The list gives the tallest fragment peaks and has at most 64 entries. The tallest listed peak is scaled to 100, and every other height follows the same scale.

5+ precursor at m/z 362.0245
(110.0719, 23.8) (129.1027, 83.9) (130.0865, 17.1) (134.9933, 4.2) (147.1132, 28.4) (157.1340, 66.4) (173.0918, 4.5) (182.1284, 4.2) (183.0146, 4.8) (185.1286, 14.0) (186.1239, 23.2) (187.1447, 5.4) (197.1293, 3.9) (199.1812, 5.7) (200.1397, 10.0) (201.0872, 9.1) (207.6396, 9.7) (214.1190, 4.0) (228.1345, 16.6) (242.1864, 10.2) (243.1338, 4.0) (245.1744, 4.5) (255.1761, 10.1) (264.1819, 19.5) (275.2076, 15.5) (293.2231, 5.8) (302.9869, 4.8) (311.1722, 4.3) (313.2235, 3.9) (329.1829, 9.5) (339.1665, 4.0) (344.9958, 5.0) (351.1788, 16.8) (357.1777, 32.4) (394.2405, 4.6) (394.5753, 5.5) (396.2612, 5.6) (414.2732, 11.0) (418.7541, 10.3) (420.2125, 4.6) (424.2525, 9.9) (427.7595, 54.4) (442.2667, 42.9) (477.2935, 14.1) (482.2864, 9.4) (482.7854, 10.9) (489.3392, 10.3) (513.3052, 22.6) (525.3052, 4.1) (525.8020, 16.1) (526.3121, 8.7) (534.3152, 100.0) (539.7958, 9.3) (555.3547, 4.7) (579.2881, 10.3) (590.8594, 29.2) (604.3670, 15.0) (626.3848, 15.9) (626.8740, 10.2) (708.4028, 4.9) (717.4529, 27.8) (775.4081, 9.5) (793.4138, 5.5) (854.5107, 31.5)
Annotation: y1 +K (147.1132), y2 +K (275.2076), y4 +TL (489.3392), y4(2+) (245.1744), y5 +D (604.3670), y6 +L (717.4529), y7 +H (854.5107), y7(2+) (427.7595), y8(2+) +V (477.2935), y9(2+) +N (534.3152), y10(2+) +I (590.8594), y10(3+) (394.2405), b2 +LK (242.1864), b3 +A (313.2235), b4 +E (442.2667), b5 +I (555.3547), b6 +A (626.3848), y1-18 (129.1027), y1-17 (130.0865), y9-18(2+) (525.3052), y9-17(2+) (525.8020), b4-18 (424.2525), a4 (414.2732), int. IA-28 (157.1340), int. AE-28 (173.0918), int. IA (185.1286), int. NV-28 (186.1239), int. KA (200.1397), int. AE (201.0872), int. NV (214.1190), int. IN (228.1345), int. EI (243.1338), int. KAE-18 (311.1722), int. KAE (329.1829), int. NVH (351.1788), imm. H (110.0719), y10(3+)+i (394.5753)
Ranking:
  LKAEIAINVHLDTLKK - 99%
Modifications: none
Chemical formula: C82H144N22O23
Calculated monoisotopic mass: 1805.0775 Da
Precursor mass error: +4.8 ppm
Matched intensity: 76%
Cleavages seen: 13 of 15
Taxon: Homo sapiens

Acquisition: Sampled organism(s): Homo sapiens. The peptides come from proteins digested with trypsin. These are HCD spectra.